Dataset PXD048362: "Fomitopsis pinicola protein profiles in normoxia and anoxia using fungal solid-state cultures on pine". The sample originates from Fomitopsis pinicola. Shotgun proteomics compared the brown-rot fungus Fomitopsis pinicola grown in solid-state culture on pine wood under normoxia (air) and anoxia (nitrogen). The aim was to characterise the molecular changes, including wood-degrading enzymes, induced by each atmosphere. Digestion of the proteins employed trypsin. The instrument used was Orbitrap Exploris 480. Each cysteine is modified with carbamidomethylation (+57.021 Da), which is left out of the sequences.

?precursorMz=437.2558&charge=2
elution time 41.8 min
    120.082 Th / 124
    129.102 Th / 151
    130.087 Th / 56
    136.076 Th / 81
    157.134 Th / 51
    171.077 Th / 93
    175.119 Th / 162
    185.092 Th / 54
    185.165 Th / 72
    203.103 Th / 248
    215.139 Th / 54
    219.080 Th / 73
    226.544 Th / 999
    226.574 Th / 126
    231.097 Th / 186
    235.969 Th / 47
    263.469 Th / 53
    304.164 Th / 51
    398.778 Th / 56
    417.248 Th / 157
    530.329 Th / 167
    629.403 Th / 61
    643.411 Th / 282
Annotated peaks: y1 +R at 175.12, y2 +E at 304.16, y3 +L at 417.25, y4 +L at 530.33, y5 +L at 643.41, b2 +TE at 231.10, a2 at 203.10
Proposed peptides:
1. TELLLER, 0.99
Mods: none
Theoretical neutral mass: 872.4967 Da
Precursor error: +0.4 ppm
Cleavages seen: 5 of 6
Order not shown by the fragments: T1-E2